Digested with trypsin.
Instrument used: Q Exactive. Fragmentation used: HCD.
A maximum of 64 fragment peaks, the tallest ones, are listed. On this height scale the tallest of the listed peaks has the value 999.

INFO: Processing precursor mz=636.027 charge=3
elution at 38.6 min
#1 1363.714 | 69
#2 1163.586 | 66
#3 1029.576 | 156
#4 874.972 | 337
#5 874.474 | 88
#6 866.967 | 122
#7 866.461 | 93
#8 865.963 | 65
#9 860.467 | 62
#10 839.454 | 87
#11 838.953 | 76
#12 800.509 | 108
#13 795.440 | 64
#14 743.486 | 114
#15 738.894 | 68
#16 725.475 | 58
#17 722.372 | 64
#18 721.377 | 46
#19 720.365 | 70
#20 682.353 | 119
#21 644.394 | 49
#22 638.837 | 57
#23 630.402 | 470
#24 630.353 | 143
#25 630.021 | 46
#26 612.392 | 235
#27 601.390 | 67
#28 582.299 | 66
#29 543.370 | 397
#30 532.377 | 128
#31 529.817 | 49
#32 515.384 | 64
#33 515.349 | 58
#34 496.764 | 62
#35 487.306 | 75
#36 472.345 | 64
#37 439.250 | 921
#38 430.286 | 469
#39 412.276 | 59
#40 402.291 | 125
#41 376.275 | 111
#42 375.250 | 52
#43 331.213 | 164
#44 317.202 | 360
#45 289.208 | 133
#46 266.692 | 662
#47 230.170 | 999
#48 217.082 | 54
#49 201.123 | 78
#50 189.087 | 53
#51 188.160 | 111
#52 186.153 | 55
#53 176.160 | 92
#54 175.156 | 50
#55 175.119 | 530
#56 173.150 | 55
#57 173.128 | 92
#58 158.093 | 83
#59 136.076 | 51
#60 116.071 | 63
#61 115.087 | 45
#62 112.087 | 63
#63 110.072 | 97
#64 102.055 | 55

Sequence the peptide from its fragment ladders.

The precursor's neutral mass is 1905.059 Da, given m/z 636.027 and charge 3+.

The y series goes from the C-terminus, and its starting value is water plus a proton (19.018):
y1 175.119: +156.101 = R
y2 532.377: +357.258 = K(+229.16)
y? 1163.586: +631.209 = residues left unassigned
y? 1363.714: +200.128 = a gap consistent with L/I + S, or T + V
The last y ion falls 542.35 short of MH+, which corresponds to residues left unassigned

b series, read from the N-terminus, starting from a proton (1.007):
b1 317.202: +316.195 = S with the terminal +229.16
b2 430.286: +113.084 = L/I
b3 543.370: +113.084 = L/I
b4 630.402: +87.032 = S
b5 743.486: +113.084 = L/I
b6 800.509: +57.023 = G
b8 1029.576: +229.067 = a gap consistent with D + N

Between the cleavages of b 1029.576 and y 532.377, by the precursor mass: 345.12 = residues left unassigned

The steps fix [TMT6plex]-SLLSLG[229.067 Da][345.12 Da]K[TMT6plex]R, where a mass stands for residues that they leave open. L = Leu or Ile.

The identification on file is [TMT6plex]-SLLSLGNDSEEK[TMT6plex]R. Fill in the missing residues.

ND accounts for the 229.067 gap (calc. 229.070).
SEE accounts for the 345.12 gap (calc. 345.117).
Peptide mass: 1905.057 Da (calculated).

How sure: 99%
Peak assignments: y1 = 175.119; y2 = 532.377; y2++ = 266.692; y3++ = 331.213; y5++ = 439.250; y6++ = 496.764; y8 = 1163.586; y8++ = 582.299; y9++ = 638.837; y10 = 1363.714; y10++ = 682.353; y11++ = 738.894; y12++ = 795.440; b1 = 317.202; b2 = 430.286; b3 = 543.370; b4 = 630.402; b5 = 743.486; b6 = 800.509; b8 = 1029.576; y1-NH3 = 158.093; y2-NH3 = 515.349; y3-NH3 = 644.394; y5-NH3 = 860.467; b2-H2O = 412.276; b4-H2O = 612.392; b5-H2O = 725.475; a1 = 289.208; a2 = 402.291; precursor-H2O+++ = 630.021; precursor-NH3+++ = 630.353; int. LS-CO = 173.128; int. SE-CO = 189.087; int. LS = 201.123; int. SE = 217.082; int. EK[TMT6plex] = 487.306; Imm-E = 102.055; Imm-R-NH3 = 112.087; tag ion = 230.170